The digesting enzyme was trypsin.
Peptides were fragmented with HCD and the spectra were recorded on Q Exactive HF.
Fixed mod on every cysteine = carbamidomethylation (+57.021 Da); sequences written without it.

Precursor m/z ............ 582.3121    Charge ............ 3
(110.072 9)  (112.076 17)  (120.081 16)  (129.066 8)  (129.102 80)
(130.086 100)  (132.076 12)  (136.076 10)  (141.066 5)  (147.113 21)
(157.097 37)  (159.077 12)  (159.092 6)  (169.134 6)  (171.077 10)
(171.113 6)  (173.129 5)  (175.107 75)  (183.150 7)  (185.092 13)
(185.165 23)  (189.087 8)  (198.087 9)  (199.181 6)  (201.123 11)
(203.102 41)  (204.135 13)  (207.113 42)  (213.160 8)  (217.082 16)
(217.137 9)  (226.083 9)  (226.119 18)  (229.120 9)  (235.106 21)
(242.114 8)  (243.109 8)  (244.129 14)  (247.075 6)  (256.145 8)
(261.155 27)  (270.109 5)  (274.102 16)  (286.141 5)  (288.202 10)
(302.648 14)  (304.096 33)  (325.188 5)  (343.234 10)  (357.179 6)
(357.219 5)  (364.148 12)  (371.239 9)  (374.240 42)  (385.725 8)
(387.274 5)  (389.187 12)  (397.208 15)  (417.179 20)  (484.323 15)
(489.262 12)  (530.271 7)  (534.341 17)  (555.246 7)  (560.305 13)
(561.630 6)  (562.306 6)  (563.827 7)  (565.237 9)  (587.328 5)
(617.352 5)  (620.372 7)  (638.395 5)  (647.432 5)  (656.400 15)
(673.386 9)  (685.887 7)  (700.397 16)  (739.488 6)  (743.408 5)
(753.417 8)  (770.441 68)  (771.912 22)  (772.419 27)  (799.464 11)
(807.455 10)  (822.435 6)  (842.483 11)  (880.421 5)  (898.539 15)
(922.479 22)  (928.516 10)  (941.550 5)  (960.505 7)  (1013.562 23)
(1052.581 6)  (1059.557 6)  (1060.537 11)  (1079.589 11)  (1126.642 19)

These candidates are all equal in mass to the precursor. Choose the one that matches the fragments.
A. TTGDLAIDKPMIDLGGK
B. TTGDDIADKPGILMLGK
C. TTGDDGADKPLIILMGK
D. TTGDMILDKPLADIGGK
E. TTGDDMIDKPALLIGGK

Best fit: D
Tally of matched b and y ions: 10 for A, 7 for B, 7 for C, 19 for D and 9 for E.

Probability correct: 99%
Peak identities: 147.113 = y1 | 204.135 = y2 | 261.155 = y3 | 374.240 = y4 | 489.262 = y5 | 560.305 = y6 | 673.386 = y7 | 770.441 = y8 | 385.725 = y8 2+ | 898.539 = y9 | 1013.562 = y10 | 1126.642 = y11 | 563.827 = y11 2+ | 620.372 = y12 2+ | 685.887 = y13 2+ | 743.408 = y14 2+ | 771.912 = y15 2+ | 822.435 = y16 2+ | 203.102 = b2 | 129.102 = y1-H2O | 130.086 = y1-NH3 | 244.129 = y3-NH3 | 357.219 = y4-NH3 | 753.417 = y8-NH3 | 185.092 = b2-H2O | 242.114 = b3-H2O | 175.107 = a2 | 274.102 = internal TGD | 286.141 = internal DIG | 304.096 = internal GDM | 357.179 = internal ADIG | 397.208 = internal PLAD | 417.179 = internal GDMI | 772.419 = y15 2+ M+1